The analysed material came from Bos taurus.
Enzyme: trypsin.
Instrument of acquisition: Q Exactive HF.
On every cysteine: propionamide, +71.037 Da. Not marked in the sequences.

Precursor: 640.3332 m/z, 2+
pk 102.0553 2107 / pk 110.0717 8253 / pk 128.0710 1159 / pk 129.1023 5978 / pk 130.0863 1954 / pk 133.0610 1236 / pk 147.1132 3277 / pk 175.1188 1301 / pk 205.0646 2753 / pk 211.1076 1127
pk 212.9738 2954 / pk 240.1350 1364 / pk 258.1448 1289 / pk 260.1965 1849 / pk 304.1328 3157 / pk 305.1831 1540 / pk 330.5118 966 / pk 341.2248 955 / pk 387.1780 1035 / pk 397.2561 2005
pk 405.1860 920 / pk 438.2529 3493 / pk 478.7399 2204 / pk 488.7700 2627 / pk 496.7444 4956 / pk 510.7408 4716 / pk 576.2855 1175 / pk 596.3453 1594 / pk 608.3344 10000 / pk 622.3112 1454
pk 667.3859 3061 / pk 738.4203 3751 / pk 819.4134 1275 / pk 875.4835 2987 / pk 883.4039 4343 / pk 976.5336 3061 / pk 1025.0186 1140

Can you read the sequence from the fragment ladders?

The precursor m/z of 640.3332 at charge 2+ translates to a neutral mass of 1278.652 Da.

Reading the y ions from the C-terminus, with water plus a proton (19.018) as the start:
y1 147.1132: +128.0954 = K
y2 260.1965: +113.0833 = L/I
y3 397.2561: +137.0596 = H
y5 596.3453: +199.0892 = a gap that fits A + Q (order open)
y6 667.3859: +71.0406 = A
y7 738.4203: +71.0344 = A
y8 875.4835: +137.0632 = H
y9 976.5336: +101.0501 = T
End of the y ladder to MH+: 303.13 = a gap that fits M(+15.99) + R (order open)

Here is the b series, read from the N-terminus and starting from a proton (1.007):
b2 205.0646: +204.0573 = a gap that fits G + M(+15.99) (order open)
b3 304.1328: +99.0682 = V
b4 405.1860: +101.0532 = T
b 883.4039: +478.2179 = a gap, not read here
How far from the last b ion to MH+ minus water? 378.24 = a gap, not read here

What the steps support is [204.0573]VTHAA[199.0892]HLK; they leave the rest open. L stands for leucine or isoleucine, which have the same mass.

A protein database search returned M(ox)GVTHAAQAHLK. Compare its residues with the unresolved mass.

M(ox)G accounts for the 204.0573 gap (calc. 204.057).
QA accounts for the 199.0892 gap (calc. 199.096).
Whole peptide: calculated 1278.650 Da, measured 1278.652.

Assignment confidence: 99%
Peaks accounted for: 608.3344 is precursor-CH4SO++; 110.0717 is immonium H; 129.1023 is y1-H2O; 510.7408 is b10++; 883.4039 is b9; 738.4203 is y7; 438.2529 is y8++; 147.1132 is y1; 304.1328 is b3; 667.3859 is y6; 976.5336 is y9; 875.4835 is y8; 205.0646 is b2; 488.7700 is y9++; 397.2561 is y3; 130.0863 is y1-NH3; 260.1965 is y2; 596.3453 is y5; 240.1350 is b3-CH4SO; 258.1448 is int. GVT; 819.4134 is b9-CH4SO; 405.1860 is b4